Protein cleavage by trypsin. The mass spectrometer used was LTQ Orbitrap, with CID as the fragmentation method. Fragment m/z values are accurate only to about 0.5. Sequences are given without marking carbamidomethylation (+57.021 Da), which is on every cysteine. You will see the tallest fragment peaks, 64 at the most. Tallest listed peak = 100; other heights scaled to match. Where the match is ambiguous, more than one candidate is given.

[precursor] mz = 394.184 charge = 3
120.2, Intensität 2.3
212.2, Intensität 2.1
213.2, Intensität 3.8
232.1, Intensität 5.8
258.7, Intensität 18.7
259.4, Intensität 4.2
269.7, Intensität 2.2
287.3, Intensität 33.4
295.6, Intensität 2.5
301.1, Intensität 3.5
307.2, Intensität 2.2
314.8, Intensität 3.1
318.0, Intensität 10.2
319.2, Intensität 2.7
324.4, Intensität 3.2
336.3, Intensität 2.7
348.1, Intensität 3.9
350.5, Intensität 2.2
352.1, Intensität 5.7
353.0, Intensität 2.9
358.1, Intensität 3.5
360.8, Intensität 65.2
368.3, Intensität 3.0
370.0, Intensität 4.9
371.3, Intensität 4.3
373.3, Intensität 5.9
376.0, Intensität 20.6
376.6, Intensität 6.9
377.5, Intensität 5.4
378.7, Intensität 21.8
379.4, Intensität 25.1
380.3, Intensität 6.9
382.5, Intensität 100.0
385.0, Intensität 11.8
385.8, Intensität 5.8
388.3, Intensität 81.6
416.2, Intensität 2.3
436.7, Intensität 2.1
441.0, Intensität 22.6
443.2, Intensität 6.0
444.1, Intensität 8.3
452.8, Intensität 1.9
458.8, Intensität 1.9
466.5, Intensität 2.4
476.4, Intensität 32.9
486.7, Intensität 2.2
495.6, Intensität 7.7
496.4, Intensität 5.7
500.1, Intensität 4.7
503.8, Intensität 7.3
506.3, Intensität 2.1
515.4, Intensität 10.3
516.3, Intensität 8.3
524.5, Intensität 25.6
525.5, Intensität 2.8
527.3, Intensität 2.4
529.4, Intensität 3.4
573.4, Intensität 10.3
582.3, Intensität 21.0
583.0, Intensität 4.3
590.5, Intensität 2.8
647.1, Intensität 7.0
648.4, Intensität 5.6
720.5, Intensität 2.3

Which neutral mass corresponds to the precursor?
Evaluating 3 × (m/z − 1.00728) gives 1179.530 Da.

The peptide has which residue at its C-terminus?
R, arginine.

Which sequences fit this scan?
QTACFGHFGR
P(correct): 0.99

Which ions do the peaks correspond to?
y2 (232.1) | y3 (379.4) | y4++ (258.7) | y5 (573.4) | y5++ (287.3) | y6 (720.5) | y6++ (360.8) | y7++ (441.0) | y8++ (476.4) | y8+++ (318.0) | b3 (301.1) | b4-NH3 (444.1) | prec-H2O+++ (388.3) | imm. F (120.2) | y3 M+1 (380.3)

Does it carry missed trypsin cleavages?
It has none.

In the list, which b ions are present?
b3.

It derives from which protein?
S-adenosylmethionine synthase (Tb06.30P15.620, Q586F9), residues 364 to 373 (shared; other genes: 2).